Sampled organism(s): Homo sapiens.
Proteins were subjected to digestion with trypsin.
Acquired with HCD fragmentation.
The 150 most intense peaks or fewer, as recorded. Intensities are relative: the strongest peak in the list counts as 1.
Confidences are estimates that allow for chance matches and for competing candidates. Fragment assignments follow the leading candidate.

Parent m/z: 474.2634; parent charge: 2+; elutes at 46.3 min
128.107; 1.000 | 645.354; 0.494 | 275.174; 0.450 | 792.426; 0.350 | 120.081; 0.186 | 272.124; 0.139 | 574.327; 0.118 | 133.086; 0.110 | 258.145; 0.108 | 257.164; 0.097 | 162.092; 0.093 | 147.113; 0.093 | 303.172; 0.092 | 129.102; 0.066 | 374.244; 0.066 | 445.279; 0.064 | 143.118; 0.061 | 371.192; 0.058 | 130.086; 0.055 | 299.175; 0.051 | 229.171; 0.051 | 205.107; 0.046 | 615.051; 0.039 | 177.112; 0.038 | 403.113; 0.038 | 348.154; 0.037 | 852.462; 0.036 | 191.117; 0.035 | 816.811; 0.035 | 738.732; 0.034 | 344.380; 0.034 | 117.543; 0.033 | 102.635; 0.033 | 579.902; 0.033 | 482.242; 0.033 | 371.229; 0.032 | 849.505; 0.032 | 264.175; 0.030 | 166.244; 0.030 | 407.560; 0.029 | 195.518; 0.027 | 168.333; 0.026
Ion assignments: 147.113 (y1); 275.174 (y2); 374.244 (y3); 445.279 (y4); 574.327 (y5); 645.354 (y6); 792.426 (y7); 303.172 (b2); 129.102 (y1-18); 130.086 (y1-17); 257.164 (y2-18); 258.145 (y2-17); 128.107 (a1); 272.124 (AEA internal); 299.175 (AVQ internal); 371.192 (AEAV internal); 120.081 (imm(F))
Rank 1: [+42.0106]-LFAEAVQK
Assignment confidence: almost certain, 99%
PTMs: acetylation on the N-terminus; Formula: C44H70N10O13; Precursor mass error: -0.1 ppm; Backbone bonds with an ion: 7 of 7